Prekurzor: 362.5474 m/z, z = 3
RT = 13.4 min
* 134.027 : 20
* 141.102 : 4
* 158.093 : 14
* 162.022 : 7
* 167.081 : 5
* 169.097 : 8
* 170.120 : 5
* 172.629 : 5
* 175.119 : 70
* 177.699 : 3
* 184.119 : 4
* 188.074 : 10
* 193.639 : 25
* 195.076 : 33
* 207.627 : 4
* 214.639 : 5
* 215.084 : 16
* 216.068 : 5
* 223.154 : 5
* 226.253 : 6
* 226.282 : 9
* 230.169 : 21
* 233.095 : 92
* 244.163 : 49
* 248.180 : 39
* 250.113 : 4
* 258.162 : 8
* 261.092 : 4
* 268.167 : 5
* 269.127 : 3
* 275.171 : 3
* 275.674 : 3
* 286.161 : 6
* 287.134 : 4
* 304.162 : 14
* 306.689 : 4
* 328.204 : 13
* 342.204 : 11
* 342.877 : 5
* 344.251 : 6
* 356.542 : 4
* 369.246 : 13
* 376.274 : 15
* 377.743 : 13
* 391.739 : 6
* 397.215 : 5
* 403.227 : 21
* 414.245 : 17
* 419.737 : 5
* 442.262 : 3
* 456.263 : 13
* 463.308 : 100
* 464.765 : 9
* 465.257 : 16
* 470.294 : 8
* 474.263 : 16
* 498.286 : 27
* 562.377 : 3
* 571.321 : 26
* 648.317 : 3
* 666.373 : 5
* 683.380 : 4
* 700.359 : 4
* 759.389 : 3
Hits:
- (tmt)-REPAVER (high)
Chemical formula: C43[13C]4H81N14[15N]O14
Calculated mass: 1084.6192 Da
Mass error: +1.1 ppm
Matched intensity: 34%
Backbone bonds with an ion: 6 of 6
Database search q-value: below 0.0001
Protein's organism: Homo sapiens
Precursor neutral mass: 1084.620 Da
Fragment annotation:
  175.12 y1
  498.29 b2-NH3
  571.32 y5
  193.64 b1++
  230.17 intact tag
  403.23 y3
  474.26 y4
  158.09 y1-NH3
  304.16 y2
  456.26 b6++
  342.20 b4++
  258.16 b2++
  286.16 y5++
  391.74 b5++
  666.37 b4-NH3
  268.17 int(PAV)
  287.13 y2-NH3
  700.36 y6
  356.54 precursor-H2O+++
  306.69 b3++

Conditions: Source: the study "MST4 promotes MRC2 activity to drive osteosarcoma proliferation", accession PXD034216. The sample was obtained from Homo sapiens. Protein digestion was performed with trypsin. Tandem mass spectra were obtained on Orbitrap Fusion by means of HCD fragmentation.